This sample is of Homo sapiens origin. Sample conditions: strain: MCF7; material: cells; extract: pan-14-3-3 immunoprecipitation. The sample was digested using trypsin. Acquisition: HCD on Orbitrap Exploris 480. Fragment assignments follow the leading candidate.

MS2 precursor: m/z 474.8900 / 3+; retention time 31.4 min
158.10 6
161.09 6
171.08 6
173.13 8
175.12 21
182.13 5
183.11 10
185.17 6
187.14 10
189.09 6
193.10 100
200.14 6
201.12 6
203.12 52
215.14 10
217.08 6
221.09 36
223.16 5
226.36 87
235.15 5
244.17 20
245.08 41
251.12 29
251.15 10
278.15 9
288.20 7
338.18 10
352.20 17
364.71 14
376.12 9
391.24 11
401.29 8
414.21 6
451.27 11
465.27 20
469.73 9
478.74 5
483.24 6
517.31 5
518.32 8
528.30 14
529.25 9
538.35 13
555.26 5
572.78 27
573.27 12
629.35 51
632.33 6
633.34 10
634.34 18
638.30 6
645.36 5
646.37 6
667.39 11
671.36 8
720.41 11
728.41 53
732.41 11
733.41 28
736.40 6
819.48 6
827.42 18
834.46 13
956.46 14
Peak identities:
175.12	y(1)
288.20	y(2)
401.29	y(3)
538.35	y(4)
667.39	y(5)
827.42	y(6)
414.21	y(6)^2+
956.46	y(7)
478.74	y(7)^2+
529.25	y(8)^2+
572.78	y(9)^2+
638.30	y(10)^2+
158.10	y(1)-NH3
469.73	y(7)-H2O^2+
251.12	a(2)
Peptide: FMSTEC[+57.0215]EHLIR
Confidence: near certain, 99%
Mods: carbamidomethylation on C6
Calculated mass: 1421.6432 Da
Cleavages seen: 10 of 10
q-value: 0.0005
Source protein: Serine/threonine-protein kinase SIK3 (SIK3, Q9Y2K2)
Organism: Homo sapiens
Specificity: one end was not made by the enzyme
Residues whose order the peaks leave open: none